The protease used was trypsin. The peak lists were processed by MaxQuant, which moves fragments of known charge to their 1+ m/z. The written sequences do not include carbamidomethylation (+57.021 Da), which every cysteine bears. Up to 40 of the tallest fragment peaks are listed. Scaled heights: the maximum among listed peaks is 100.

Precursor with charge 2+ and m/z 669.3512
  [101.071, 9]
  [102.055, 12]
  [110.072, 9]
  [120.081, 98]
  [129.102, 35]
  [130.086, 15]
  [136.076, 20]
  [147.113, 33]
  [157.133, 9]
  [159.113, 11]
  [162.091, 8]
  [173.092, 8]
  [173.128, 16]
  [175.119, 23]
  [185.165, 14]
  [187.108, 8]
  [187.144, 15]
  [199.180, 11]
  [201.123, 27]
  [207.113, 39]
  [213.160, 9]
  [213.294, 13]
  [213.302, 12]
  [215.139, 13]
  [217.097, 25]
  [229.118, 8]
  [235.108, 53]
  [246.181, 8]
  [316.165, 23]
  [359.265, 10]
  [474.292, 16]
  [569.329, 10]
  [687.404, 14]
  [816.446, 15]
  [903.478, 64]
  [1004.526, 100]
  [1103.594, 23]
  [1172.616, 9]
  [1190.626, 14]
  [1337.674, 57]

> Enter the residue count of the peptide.
Its length is 12 residues.

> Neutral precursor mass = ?
1336.688 Da [(m/z − 1.00728) × 2].

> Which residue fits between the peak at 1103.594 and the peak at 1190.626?
Gap: 87.032 | Match: serine (S) | Residue mass: 87.032

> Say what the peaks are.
{"102.055": "immonium E", "120.081": "immonium F", "129.102": "y1-18", "130.086": "y1-17", "147.113": "y1", "159.113": "SV-28 internal", "173.128": "VT-28 internal", "185.165": "LV-28 internal", "187.108": "SV internal", "201.123": "VT internal", "207.113": "a2", "213.160": "LV internal", "217.097": "b2-18", "229.118": "DL internal", "235.108": "b2", "246.181": "y2", "316.165": "b3-18", "359.265": "y3", "474.292": "y4", "687.404": "y6", "816.446": "y7", "903.478": "y8", "1004.526": "y9", "1103.594": "y10", "1172.616": "y11-18", "1190.626": "y11"}

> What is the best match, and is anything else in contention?
* FSVTSENVDLVK (secure)

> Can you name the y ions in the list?
y1, y2, y3, y4, y6, y7, y8, y9, y10 and y11.

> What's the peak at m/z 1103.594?
m/z: 1103.594 | Ion: y10 | Description: the last 10 residues (VTSENVDLVK), charge 1+

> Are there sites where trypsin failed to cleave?
Zero.